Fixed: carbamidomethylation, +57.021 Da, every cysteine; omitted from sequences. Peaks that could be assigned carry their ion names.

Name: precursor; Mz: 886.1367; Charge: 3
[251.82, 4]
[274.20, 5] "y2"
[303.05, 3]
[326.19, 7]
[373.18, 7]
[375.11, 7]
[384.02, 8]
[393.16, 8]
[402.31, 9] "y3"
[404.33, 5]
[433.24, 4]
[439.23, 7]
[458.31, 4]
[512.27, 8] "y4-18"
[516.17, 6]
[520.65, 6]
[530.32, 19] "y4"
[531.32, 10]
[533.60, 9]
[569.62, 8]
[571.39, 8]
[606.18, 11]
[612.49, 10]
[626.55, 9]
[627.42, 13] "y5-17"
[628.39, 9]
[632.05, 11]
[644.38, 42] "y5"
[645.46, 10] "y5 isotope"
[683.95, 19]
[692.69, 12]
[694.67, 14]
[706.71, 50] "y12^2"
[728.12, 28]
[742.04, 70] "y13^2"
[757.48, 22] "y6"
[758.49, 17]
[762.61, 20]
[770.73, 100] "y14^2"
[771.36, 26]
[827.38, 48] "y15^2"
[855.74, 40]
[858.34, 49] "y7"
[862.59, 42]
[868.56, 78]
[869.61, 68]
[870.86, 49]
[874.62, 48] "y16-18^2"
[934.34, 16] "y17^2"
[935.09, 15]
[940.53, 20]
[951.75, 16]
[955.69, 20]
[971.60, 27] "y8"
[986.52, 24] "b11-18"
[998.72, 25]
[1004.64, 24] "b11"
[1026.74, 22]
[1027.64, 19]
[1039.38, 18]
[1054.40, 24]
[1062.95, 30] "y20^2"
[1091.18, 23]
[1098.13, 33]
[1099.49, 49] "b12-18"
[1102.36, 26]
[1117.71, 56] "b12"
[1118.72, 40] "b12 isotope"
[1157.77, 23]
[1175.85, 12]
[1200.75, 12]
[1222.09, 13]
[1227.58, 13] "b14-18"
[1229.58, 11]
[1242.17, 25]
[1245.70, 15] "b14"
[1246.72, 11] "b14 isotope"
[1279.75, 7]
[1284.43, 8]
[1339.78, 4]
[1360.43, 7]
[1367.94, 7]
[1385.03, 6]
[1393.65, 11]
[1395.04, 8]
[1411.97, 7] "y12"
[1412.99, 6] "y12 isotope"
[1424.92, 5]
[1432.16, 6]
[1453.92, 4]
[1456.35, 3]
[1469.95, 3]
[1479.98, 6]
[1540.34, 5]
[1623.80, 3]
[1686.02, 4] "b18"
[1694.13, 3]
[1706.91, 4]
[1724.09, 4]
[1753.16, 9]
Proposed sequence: GASFAVADATLLGAPVES(+27.99)LTLNQQVR
Probability: 0.85
Molecular formula: C116H190N32O39
Theoretical neutral mass: 2655.3868 Da
Precursor mass error: +0.6 ppm
Cleavages seen: 13 of 25
Order taken from the database: G1-V6, A7-A9, T10-L11, P15-S18, V25-R26

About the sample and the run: Species: Arabidopsis thaliana. The proteins were cleaved with trypsin. What were the spectra measured on? LTQ Orbitrap Velos. Low-resolution MS/MS; allow 0.5 m/z on fragment masses.